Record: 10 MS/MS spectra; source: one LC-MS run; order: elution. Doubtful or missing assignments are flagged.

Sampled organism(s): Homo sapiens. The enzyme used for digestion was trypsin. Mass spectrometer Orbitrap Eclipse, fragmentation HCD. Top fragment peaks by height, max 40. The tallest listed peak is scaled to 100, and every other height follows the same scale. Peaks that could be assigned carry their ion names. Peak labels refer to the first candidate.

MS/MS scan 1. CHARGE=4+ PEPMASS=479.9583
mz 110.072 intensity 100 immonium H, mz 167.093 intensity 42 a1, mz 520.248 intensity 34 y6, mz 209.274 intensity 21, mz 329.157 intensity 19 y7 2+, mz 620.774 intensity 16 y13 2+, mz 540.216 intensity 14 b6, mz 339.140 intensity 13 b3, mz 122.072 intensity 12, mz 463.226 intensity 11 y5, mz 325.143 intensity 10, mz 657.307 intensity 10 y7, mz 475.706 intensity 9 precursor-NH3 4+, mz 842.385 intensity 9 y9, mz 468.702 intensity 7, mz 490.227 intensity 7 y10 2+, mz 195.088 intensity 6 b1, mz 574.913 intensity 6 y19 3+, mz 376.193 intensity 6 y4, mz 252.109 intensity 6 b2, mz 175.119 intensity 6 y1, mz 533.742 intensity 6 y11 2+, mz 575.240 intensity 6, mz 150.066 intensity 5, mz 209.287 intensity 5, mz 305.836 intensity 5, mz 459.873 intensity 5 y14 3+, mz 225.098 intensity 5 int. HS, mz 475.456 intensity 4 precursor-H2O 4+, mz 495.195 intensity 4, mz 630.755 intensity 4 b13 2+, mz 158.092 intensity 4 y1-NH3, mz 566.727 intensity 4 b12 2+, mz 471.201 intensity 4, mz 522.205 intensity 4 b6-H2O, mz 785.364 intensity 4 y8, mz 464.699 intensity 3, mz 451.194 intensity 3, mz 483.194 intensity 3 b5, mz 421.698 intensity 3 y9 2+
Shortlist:
1. (cam)-HGSGSGHSSSHGQHGSGSGR (prob. 60%)
2. H(cam)GSGSGHSSSHGQHGSGSGR (prob. 25%)
The fragments leave the site open.
Source protein: Hornerin (HRNR, Q86YZ3)
Position in protein: 2188-2207

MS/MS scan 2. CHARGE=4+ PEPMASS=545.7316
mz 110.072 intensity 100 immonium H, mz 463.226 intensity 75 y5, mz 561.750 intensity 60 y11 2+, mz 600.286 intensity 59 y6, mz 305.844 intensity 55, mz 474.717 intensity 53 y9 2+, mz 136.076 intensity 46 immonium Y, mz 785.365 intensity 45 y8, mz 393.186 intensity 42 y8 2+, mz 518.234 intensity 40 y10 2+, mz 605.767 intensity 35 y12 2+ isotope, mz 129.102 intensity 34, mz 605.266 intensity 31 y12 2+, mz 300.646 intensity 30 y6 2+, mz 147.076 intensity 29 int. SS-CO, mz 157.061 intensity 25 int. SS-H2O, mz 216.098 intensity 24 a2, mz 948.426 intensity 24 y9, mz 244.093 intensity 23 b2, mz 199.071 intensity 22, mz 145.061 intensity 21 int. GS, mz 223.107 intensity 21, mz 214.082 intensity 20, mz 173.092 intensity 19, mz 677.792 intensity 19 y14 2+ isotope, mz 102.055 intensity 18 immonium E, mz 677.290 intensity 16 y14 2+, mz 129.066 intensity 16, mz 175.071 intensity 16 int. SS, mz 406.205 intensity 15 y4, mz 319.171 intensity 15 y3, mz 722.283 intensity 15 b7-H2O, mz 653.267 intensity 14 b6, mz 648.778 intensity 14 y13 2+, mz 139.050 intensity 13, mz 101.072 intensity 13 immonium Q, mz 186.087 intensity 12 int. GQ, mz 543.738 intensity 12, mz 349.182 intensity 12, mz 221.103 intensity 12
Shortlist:
1. (cam)-GEQHGSSSGSSSSYGQHGSGSR (prob. 70%)

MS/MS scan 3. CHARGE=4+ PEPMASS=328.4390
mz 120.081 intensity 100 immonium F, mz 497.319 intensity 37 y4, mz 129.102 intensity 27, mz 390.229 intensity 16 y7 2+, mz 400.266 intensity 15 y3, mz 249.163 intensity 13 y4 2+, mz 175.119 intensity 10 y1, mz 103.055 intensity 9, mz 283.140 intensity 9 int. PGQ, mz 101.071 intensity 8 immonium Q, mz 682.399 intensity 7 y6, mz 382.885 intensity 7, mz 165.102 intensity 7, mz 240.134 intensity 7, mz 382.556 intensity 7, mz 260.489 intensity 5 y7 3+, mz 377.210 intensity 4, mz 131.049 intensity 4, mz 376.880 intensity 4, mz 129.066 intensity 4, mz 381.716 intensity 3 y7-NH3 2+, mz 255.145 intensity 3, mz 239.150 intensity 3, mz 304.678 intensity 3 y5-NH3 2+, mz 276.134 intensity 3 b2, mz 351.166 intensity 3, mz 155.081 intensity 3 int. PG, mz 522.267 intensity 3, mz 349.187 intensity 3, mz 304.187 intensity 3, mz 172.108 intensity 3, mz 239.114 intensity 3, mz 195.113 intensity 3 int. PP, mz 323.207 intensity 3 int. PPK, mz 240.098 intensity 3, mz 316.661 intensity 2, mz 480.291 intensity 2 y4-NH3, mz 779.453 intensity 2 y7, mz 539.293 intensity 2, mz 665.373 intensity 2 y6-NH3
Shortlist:
1. FQQKPGQPPKR (prob. 99%)
Chemical formula: C59H95N19O15
Theoretical neutral mass: 1309.7255 Da
Bonds covered: 6 of 10

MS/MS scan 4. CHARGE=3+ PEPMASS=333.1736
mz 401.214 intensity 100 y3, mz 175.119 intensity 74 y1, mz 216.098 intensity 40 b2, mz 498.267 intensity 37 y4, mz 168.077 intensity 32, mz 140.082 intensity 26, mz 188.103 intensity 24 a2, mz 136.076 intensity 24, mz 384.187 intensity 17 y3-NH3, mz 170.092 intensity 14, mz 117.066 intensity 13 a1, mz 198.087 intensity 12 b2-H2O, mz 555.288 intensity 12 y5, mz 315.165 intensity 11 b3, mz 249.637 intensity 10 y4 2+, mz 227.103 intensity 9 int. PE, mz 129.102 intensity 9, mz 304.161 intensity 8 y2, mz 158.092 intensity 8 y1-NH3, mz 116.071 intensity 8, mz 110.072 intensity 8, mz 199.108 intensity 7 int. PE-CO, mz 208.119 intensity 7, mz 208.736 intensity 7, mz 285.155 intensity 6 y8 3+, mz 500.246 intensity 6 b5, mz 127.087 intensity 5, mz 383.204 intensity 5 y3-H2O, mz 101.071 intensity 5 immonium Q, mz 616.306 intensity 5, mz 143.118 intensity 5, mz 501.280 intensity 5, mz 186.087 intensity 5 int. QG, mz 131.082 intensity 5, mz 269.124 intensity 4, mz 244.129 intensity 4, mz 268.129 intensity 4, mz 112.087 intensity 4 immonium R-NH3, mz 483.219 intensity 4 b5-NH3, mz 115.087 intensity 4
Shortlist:
1. (cam)-SAVQGPPER (prob. 70%)

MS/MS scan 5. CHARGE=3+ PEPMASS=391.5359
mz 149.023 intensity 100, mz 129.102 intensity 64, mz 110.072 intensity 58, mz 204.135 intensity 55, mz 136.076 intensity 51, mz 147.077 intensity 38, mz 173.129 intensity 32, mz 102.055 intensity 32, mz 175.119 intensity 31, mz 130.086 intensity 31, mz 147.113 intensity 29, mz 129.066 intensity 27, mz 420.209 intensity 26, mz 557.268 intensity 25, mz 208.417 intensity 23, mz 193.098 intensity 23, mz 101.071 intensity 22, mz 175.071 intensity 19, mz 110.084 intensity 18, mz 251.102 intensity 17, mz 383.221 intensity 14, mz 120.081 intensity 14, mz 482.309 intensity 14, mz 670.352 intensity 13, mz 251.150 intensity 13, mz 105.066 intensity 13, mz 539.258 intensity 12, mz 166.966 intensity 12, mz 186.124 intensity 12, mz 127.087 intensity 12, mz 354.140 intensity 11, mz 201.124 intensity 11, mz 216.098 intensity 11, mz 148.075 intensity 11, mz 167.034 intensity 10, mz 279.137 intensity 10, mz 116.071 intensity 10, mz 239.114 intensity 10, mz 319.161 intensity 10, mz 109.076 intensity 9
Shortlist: no confident match

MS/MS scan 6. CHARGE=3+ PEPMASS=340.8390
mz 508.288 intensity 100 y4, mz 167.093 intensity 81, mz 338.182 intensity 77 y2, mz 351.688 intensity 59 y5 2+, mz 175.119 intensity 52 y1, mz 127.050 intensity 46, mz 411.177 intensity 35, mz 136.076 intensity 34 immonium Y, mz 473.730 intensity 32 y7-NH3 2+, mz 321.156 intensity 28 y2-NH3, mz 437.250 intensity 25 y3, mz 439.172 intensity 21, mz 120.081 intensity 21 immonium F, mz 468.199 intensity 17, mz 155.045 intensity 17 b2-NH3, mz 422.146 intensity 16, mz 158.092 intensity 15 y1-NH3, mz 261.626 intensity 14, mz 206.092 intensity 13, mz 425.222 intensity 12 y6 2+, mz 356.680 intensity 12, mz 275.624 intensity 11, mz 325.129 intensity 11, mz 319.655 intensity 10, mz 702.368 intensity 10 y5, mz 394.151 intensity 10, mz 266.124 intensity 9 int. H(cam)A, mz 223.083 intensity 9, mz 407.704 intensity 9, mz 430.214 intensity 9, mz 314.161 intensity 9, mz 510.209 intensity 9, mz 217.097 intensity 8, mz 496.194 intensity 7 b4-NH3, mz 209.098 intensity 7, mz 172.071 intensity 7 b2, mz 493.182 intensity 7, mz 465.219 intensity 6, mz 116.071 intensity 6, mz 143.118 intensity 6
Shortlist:
1. GNFH(cam)AVYR (prob. 90%)
Chemical formula: C46H65N15O12
Theoretical neutral mass: 1019.4937 Da
Bonds covered: 6 of 7
Source protein: Protein S100-A8 (S100A8, P05109)
Position in protein: 24-31

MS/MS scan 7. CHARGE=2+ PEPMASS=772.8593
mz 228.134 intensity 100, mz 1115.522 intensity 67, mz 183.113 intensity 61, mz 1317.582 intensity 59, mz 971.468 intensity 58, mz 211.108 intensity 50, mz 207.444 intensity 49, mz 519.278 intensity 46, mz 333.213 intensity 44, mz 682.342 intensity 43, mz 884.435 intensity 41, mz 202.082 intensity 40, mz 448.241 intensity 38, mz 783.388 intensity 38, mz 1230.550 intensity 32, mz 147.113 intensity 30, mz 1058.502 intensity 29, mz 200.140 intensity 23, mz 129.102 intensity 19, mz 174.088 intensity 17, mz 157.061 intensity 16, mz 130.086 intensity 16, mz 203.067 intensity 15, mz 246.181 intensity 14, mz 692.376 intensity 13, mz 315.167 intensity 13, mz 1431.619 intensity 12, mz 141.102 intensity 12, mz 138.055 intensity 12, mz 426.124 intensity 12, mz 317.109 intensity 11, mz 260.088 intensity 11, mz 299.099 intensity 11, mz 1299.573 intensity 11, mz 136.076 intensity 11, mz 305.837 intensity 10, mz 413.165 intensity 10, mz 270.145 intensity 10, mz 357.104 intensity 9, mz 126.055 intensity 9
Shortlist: unidentified

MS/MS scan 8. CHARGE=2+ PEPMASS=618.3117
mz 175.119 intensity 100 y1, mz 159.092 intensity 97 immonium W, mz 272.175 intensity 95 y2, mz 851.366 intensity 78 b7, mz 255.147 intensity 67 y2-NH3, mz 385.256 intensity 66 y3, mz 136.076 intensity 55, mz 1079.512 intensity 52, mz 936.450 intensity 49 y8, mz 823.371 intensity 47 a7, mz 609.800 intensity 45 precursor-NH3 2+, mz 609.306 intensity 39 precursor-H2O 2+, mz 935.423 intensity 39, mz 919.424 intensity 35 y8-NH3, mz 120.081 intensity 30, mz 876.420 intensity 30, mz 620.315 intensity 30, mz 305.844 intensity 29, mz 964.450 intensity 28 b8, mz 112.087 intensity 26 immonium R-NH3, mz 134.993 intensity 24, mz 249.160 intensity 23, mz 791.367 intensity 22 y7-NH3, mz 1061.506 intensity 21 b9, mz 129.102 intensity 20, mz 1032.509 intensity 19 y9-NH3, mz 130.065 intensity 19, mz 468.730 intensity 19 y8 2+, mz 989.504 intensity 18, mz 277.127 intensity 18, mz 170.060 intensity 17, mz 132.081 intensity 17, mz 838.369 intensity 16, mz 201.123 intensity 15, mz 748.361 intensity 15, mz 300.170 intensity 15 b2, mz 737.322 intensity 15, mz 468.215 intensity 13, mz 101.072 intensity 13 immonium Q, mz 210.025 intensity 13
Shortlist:
1. WLQGSQELPR with a sodium ion in place of a proton (+21.982 Da); the site is not settled (prob. 40%)

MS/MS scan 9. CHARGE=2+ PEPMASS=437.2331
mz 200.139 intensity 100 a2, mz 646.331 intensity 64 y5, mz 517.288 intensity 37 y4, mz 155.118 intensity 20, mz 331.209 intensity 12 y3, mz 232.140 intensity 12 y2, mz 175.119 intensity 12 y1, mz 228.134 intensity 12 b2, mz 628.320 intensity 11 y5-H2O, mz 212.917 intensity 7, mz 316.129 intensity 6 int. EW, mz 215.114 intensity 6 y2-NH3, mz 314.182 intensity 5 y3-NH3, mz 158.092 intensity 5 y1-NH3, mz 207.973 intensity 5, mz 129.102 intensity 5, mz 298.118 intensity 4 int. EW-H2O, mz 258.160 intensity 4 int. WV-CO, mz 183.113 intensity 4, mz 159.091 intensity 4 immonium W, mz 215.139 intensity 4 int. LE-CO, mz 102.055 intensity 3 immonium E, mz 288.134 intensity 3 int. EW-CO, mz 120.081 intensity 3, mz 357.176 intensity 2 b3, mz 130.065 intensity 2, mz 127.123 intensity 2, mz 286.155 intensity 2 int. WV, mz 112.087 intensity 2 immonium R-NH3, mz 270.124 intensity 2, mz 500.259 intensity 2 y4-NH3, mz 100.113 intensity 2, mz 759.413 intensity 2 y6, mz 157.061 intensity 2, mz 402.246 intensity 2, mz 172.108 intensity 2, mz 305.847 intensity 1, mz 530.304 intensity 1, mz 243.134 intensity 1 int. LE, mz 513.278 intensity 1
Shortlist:
1. (cam)-GLEWVGR (prob. 90%)
Chemical formula: C39H60N12O11
Theoretical neutral mass: 872.4505 Da
Bonds covered: 6 of 6

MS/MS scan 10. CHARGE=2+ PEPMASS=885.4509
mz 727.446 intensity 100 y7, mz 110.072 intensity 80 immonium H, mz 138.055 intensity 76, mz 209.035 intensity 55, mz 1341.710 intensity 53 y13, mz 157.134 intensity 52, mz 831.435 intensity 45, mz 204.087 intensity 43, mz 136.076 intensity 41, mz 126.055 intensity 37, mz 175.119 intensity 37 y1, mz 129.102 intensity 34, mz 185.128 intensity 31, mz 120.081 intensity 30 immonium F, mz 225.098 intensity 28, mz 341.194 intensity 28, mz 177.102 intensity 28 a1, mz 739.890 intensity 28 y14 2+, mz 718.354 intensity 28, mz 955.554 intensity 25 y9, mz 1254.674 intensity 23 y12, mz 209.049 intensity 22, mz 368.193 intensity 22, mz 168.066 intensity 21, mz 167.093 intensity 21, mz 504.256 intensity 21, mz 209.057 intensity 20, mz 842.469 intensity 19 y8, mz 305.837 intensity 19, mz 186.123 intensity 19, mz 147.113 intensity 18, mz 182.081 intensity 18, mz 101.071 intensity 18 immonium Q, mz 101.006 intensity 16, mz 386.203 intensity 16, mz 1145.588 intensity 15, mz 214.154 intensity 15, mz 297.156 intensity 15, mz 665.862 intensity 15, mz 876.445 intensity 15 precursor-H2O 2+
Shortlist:
1. (cam)-FSHSGNQLDGPITALR (prob. 20%)
2. FSH(cam)SGNQLDGPITALR (prob. 5%)
The fragments leave the site open.